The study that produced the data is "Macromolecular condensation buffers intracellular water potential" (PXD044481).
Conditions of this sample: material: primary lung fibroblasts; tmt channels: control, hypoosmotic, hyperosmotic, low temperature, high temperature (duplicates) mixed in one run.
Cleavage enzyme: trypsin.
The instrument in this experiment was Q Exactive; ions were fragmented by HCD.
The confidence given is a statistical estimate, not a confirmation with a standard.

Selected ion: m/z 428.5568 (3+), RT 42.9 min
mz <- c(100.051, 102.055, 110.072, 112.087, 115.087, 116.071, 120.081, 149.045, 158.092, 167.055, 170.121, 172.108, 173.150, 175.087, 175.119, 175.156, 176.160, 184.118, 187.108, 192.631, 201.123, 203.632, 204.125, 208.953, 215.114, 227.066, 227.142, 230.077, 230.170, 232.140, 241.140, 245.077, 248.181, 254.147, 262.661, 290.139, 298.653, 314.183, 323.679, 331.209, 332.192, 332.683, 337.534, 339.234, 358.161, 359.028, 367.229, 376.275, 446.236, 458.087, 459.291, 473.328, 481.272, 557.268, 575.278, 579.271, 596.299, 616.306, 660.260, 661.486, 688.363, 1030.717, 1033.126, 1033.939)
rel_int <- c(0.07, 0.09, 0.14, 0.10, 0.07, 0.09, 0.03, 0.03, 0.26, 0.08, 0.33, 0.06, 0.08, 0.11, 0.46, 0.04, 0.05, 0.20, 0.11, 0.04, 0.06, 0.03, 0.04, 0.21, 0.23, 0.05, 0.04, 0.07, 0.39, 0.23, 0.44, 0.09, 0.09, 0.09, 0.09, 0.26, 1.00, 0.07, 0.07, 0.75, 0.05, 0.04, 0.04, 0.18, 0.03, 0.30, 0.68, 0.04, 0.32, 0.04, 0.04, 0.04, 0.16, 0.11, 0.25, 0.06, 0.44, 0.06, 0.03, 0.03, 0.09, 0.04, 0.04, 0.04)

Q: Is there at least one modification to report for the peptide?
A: Yes, the following: a TMT 6/10/11-plex tag on the N-terminus.

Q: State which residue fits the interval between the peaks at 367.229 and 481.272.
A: The observed gap, 114.043, agrees with the residue mass of asparagine (N), 114.043.

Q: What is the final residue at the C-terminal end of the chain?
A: R, arginine.

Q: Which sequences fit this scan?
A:
#1 [TMT6plex]-HNDLEDVGR | 0.99

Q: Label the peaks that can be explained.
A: 175.119 (y1 +R) | 232.140 (y2 +G) | 331.209 (y3 +V) | 446.236 (y4 +D) | 575.278 (y5 +E) | 688.363 (y6 +L) | 367.229 (b1 +[TMT6plex]-H) | 184.118 (b1++) | 481.272 (b2 +N) | 241.140 (b2++) | 596.299 (b3 +D) | 298.653 (b3++) | 158.092 (y1-NH3) | 215.114 (y2-NH3) | 314.183 (y3-NH3) | 557.268 (y5-H2O) | 579.271 (b3-NH3) | 290.139 (b3-NH3++) | 339.234 (a1) | 227.066 (int. ED-H2O) | 230.077 (int. ND) | 245.077 (int. ED) | 358.161 (int. DLE) | 102.055 (immonium E) | 110.072 (immonium H) | 112.087 (immonium R-NH3) | 230.170 (tag ion)

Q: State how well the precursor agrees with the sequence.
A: Using the theoretical m/z of 428.5562, one obtains an error of +1.3 ppm.

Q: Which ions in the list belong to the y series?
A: y1, y2, y3, y4, y5 and y6.

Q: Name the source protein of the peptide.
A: Alanine--tRNA ligase, mitochondrial (Aars2, Q14CH7), residues 110 to 118.

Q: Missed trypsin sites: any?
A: Missed sites: 0.